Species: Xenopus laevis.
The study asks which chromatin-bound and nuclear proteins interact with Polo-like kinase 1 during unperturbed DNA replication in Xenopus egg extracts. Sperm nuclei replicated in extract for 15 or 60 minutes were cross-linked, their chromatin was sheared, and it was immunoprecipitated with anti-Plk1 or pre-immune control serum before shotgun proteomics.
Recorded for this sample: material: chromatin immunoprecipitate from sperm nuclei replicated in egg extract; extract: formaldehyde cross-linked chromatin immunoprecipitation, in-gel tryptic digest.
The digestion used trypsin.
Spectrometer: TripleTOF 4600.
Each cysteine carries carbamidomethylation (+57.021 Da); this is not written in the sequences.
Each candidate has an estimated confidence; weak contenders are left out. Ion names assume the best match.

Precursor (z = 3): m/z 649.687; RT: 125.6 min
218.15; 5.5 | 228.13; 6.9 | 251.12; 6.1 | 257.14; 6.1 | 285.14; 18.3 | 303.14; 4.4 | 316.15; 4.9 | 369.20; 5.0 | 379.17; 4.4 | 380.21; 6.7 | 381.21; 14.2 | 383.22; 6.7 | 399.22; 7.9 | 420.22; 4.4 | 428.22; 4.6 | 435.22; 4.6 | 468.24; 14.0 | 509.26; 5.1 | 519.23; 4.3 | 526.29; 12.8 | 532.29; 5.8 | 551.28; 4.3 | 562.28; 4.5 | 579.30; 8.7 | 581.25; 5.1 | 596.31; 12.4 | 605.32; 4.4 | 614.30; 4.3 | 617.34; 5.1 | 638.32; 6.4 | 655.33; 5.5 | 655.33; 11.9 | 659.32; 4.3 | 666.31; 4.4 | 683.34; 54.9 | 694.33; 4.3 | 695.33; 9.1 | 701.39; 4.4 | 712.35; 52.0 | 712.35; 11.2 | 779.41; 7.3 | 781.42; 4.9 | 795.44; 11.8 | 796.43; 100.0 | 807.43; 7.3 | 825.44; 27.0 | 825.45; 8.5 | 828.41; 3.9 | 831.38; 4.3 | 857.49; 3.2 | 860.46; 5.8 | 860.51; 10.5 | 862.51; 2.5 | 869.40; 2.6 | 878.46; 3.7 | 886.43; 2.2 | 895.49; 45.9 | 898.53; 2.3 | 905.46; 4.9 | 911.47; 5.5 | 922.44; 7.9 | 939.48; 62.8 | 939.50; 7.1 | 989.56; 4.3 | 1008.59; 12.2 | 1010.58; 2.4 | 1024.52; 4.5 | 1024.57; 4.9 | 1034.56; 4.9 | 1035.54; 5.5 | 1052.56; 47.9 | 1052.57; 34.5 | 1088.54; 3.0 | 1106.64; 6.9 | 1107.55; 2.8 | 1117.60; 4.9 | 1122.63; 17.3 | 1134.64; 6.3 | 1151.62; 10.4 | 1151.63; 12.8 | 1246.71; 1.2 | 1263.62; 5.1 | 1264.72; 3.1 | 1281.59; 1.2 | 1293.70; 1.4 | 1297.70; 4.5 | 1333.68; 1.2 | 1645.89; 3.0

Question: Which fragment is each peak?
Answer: 218.15 is y2 +AK | 381.21 is y3 +Y | 468.24 is y4 +S | 596.31 is y5 +Q | 683.34 is y6 +S | 796.43 is y7 +L | 895.49 is y8 +V | 1008.59 is y9 +L | 1122.63 is y10 +N | 285.14 is b2 +HF | 526.29 is b4 +IQ | 655.33 is b5 +E | 712.35 is b6 +G | 825.44 is b7 +I | 939.48 is b8 +N | 1052.56 is b9 +L | 1151.62 is b10 +V | 1264.72 is b11 +L | 666.31 is y6-NH3 | 779.41 is y7-NH3 | 878.46 is y8-NH3 | 1645.89 is y15-NH3 | 380.21 is b3-H2O | 509.26 is b4-NH3 | 694.33 is b6-H2O | 695.33 is b6-NH3 | 807.43 is b7-H2O | 922.44 is b8-NH3 | 1034.56 is b9-H2O | 1035.54 is b9-NH3 | 1246.71 is b11-H2O | 257.14 is a2 | 1024.57 is a9 | 228.13 is int. IN

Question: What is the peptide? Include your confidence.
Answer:
1. HFIQEGINLVLSQSYAK [0.99]

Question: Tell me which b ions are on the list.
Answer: b2, b4, b5, b6, b7, b8, b9, b10 and b11.